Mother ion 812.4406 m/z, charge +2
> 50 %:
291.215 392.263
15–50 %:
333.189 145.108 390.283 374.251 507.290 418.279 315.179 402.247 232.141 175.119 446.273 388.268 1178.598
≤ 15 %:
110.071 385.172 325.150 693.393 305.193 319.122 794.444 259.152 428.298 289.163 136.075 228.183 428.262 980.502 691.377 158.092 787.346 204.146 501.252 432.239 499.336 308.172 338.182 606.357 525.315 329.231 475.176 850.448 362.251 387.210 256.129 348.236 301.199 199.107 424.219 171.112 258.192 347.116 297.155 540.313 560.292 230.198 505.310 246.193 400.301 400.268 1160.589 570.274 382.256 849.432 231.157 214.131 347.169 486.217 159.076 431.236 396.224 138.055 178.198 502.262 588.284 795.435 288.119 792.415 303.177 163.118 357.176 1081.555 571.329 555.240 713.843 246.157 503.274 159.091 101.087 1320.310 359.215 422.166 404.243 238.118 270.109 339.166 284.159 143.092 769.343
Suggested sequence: [iTRAQ4plex]-STLPTGETSVDTK[iTRAQ4plex] (confidence 99%)
Mods: an iTRAQ 4-plex tag on the N-terminus and an iTRAQ 4-plex tag on K13
Theoretical neutral mass: 1622.8607 Da
Mass error: +3.7 ppm
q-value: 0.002
Taxon: Mus musculus
Precursor neutral mass: 1622.867 Da
Cleavage: one end was not made by the enzyme
Stretches of unproven order: G6-E7
Assigned peaks: tag ion at 145.108, internal TG at 159.076, internal PT-CO at 171.112, internal PT at 199.107, a1 at 204.146, b1 at 232.141, internal PTG-H2O at 238.118, internal PTG at 256.129, internal TGE-H2O at 270.109, internal TGE at 288.119, y1 at 291.215, a2 at 305.193, b2-H2O at 315.179, b2 at 333.189, y2-H2O at 374.251, internal PTGE at 385.172, y2 at 392.263, a3 at 418.279, b3-H2O at 428.262, b3 at 446.273, internal PTGET at 486.217, y3 at 507.290, b4-H2O at 525.315, y4 at 606.357, y5 at 693.393, y6 at 794.444, y8 at 980.502, y9 at 1081.555, y10-H2O at 1160.589, y10 at 1178.598

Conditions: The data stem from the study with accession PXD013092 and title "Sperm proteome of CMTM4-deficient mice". The sample material stems from Mus musculus. Sample conditions: material: sperm; itraq mix: Cmtm4 knockout and wild type. The proteins had been digested by trypsin. The spectra were recorded on Q Exactive.